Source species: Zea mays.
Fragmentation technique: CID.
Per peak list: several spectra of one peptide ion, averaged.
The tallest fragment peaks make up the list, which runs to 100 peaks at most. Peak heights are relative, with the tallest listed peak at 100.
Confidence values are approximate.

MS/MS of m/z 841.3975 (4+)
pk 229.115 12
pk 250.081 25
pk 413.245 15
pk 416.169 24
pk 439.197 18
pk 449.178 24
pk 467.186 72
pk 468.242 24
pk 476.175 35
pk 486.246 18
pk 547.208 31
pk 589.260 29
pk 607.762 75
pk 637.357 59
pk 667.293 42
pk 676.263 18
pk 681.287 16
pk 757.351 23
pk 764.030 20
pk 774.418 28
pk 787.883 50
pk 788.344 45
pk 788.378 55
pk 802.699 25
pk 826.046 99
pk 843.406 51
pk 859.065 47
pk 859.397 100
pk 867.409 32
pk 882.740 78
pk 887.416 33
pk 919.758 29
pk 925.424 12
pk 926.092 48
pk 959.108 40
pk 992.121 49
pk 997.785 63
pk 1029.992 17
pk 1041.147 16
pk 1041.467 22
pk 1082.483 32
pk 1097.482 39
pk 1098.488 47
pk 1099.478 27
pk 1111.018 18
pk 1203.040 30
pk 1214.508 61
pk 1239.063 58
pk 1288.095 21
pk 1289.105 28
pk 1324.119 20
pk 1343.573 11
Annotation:
* 637.357 = y6
* 774.418 = y7 +H
* 1029.992 = y20++
* 764.030 = y22+++ +AC(+57.02)
* 1203.040 = y23++ +D
* 826.046 = y24+++ +A
* 1288.095 = y25++ +V
* 859.065 = y25+++
* 882.740 = y26+++ +A
* 925.424 = y27+++ +Q
* 959.108 = y28+++ +T
* 1041.147 = y30+++ +MD
* 589.260 = b6
* 788.344 = b8 +QA
* 887.416 = b9 +V
* 416.169 = DTQA internal
* 476.175 = MDTQ internal
* 859.397 = y25+++ 13C
* 1041.467 = y30+++ 13C
Interpretation: GAIMDTQAVADAC(+57.02)ATGHIAGYGGDVWHPQPAPK
Match confidence: 0.90
Runners-up: none close
Modified residues: carbamidomethylation on C13; Molecular formula: C146H220N42O46S2; Bonds covered: 11 of 32; Order not shown by the fragments: G1-I3, M4-D5, A12-C13, A14-W26, P28-K33